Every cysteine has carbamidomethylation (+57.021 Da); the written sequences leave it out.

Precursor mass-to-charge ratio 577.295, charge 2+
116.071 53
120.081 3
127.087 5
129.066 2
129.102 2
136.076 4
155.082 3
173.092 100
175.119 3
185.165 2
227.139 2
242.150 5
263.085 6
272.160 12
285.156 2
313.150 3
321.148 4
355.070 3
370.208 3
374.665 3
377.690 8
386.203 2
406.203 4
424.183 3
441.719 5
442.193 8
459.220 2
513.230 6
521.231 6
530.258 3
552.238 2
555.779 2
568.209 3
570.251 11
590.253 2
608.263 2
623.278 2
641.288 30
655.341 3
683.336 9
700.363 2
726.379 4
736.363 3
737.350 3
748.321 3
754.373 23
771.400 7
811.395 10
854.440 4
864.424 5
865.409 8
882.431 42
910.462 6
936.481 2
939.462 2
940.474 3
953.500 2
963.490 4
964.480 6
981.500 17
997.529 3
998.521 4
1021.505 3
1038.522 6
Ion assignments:
116.071: y1 +P
173.092: y2 +G
272.160: y3 +V
313.150: b4
513.230: b6 +AE
641.288: b7 +Q
754.373: b8 +L
882.431: b9 +Q
981.500: b10 +V
1038.522: b11 +G
155.082: y2-H2O
910.462: y9-H2O
623.278: b7-H2O
736.363: b8-H2O
737.350: b8-NH3
864.424: b9-H2O
865.409: b9-NH3
963.490: b10-H2O
964.480: b10-NH3
285.156: a4
726.379: a8
854.440: a9
953.500: a10
242.150: internal QL
370.208: internal QLQ
442.193: internal PGSAE
570.251: internal PGSAEQ
Suggested sequence: APGSAEQLQVGP (high, 90%); alternatively APGSEAQLQVGP (very low, 5%)
Two adjacent residues could be the other way round.
Molecular formula: C49H80N14O18 | Matched intensity: 73% | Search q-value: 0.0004 | Protein match: Cartilage intermediate layer protein 2 (CILP2, Q8IUL8) | Residues: 649-660 | Measured neutral mass: 1152.575 Da | Peptide ends: one end was not made by the enzyme | Stretches of unproven order: A1-S4, A5-E6

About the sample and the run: The sample was prepared from Homo sapiens. Conditions of this sample: material: intervertebral disc; extract: 4M guanidine hydrochloride extract, tryptic peptides; fraction: high pH reversed-phase fraction 2. Digestion enzyme: trypsin. Acquired on Orbitrap Fusion Lumos with HCD.